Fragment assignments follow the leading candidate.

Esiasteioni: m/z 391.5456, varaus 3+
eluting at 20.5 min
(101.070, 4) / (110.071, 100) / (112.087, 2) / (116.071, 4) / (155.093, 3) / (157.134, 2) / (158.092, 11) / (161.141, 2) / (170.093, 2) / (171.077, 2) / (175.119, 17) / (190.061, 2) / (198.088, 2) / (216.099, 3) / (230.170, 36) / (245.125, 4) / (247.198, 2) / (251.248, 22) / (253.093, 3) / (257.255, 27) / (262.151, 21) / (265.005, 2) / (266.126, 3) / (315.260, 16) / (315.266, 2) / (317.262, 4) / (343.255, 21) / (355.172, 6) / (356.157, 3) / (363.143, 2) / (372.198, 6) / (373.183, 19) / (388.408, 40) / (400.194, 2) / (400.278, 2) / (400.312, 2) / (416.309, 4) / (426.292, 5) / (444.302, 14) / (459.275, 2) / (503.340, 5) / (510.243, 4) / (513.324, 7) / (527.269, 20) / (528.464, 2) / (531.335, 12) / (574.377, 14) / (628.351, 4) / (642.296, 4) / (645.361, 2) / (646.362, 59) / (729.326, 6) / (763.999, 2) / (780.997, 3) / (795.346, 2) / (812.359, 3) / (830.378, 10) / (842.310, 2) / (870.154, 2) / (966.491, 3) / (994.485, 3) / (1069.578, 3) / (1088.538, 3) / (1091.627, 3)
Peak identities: y(1) at 175.119 | y(2) at 262.151 | y(4) at 527.269 | y(5) at 642.296 | y(6) at 729.326 | y(7) at 830.378 | b(1) at 343.255 | b(2) at 444.302 | b(3) at 531.335 | b(4) at 646.362 | y(1)-NH3 at 158.092 | y(2)-NH3 at 245.125 | y(3)-H2O at 372.198 | y(3)-NH3 at 373.183 | y(4)-NH3 at 510.243 | y(7)-H2O at 812.359 | b(2)-H2O at 426.292 | b(3)-H2O at 513.324 | b(4)-H2O at 628.351 | a(1) at 315.260 | a(2) at 416.309 | a(3) at 503.340 | internal QS-H2O at 198.088 | internal QS at 216.099 | internal DH at 253.093 | internal HQ at 266.126 | Q immonium at 101.070 | H immonium at 110.071 | R-NH3 immonium at 112.087 | tag ion at 230.170
Proposed peptide: [+229.1629]-LTSDHQSR
How sure: 99%
Alternatives: none
Chemical formula: C45[13C]4H82N15[15N]O17
Precursor mass error: +0.1 ppm
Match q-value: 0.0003
Taxon: Mytilus galloprovincialis
Residues the ladder does not order: H5-Q6

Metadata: The sample was sourced from Mytilus galloprovincialis. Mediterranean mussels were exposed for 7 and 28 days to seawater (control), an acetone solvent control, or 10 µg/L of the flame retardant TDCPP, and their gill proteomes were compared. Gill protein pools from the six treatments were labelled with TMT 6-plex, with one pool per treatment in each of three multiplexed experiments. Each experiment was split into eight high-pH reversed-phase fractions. Conditions of this sample: run type: fraction series; material: gills; mixed conditions: control, solvent control (acetone) and TDCPP 10 µg/L at 7 and 28 days; extract: high pH reversed-phase peptide fraction; fraction: fraction 6. Proteins were proteolysed with trypsin. Recorded on LTQ Orbitrap Elite.